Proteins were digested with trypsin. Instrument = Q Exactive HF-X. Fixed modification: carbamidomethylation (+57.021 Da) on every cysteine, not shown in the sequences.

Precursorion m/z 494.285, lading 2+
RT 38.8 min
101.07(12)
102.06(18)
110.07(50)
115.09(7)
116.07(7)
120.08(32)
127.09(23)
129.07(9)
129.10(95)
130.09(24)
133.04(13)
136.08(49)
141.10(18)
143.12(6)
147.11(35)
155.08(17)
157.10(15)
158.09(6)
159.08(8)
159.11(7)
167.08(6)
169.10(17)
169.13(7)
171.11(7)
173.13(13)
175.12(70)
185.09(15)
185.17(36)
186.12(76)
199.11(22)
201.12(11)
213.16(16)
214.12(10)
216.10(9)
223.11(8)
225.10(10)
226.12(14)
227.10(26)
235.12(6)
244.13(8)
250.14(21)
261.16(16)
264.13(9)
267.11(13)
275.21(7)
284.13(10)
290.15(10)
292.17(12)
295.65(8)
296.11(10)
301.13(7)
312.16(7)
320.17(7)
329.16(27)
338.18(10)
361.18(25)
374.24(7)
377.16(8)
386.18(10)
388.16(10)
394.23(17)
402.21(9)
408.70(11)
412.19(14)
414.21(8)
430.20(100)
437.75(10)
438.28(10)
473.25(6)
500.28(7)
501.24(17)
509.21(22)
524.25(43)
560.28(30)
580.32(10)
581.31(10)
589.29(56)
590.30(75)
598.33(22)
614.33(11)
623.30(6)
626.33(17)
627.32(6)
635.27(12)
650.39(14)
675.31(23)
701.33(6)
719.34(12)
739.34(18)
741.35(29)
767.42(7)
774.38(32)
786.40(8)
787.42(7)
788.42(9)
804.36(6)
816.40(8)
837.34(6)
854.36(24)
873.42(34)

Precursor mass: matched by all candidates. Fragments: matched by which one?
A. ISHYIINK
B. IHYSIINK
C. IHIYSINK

It is A, ISHYIINK.

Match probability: 99%
Fragment matches: 129.10 = y1-H2O; 110.07 = Imm-H; 136.08 = Imm-Y; 147.11 = y1; 130.09 = y1-NH3; 501.24 = b4; 394.23 = y6 2+; 261.16 = y2; 650.39 = y5; 173.13 = a2; 201.12 = b2; 614.33 = b5; 338.18 = b3; 437.75 = y7 2+; 244.13 = y2-NH3; 320.17 = b3-H2O; 374.24 = y3